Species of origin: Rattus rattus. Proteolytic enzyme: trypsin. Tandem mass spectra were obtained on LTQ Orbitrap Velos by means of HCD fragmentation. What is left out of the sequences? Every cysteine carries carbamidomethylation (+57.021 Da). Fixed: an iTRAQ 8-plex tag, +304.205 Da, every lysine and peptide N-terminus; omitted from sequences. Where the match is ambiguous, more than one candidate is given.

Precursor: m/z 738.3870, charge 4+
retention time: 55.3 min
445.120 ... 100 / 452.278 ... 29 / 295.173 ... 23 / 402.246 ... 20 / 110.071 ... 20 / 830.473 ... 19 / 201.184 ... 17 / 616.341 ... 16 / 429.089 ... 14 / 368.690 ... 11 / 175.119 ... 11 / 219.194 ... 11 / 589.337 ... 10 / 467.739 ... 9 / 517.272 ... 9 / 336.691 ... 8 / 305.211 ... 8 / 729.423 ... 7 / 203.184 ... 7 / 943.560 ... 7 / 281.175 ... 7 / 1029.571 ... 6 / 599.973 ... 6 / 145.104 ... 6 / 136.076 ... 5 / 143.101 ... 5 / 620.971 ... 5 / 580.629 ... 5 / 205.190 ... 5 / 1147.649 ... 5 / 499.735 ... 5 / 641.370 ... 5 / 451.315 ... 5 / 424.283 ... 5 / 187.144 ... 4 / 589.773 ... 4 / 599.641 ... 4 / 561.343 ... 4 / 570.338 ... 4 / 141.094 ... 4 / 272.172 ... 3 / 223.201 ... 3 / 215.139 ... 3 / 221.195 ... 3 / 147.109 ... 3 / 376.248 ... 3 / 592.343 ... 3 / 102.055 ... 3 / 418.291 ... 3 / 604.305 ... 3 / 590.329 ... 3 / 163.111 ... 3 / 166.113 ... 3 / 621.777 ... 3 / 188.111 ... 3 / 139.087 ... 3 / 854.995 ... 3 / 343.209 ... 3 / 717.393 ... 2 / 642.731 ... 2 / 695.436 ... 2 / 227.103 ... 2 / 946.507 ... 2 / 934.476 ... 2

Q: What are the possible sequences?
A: FHM[Oxidation]FDEDEKGFITIVDVQR (very strong, 99%)

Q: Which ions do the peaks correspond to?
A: 102.055 (imm. E) | 110.071 (imm. H) | 175.119 (y1) | 187.144 (internal-IT-28) | 215.139 (internal-IT) | 295.173 (b2^2) | 305.211 (intact tag) | 368.690 (b3^2) | 402.246 (y3) | 424.283 (a1) | 452.278 (b1) | 499.735 (b5^2) | 517.272 (y4) | 561.343 (a2) | 570.338 (y12^3) | 589.337 (b2) | 616.341 (y5) | 620.971 (b10^3) | 621.777 (b7^2) | 729.423 (y6) | 830.473 (y7) | 854.995 (y12^2) | 934.476 (b5-64) | 943.560 (y8) | 1147.649 (y10)

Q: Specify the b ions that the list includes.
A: b1, b2, b3, b5, b7 and b10.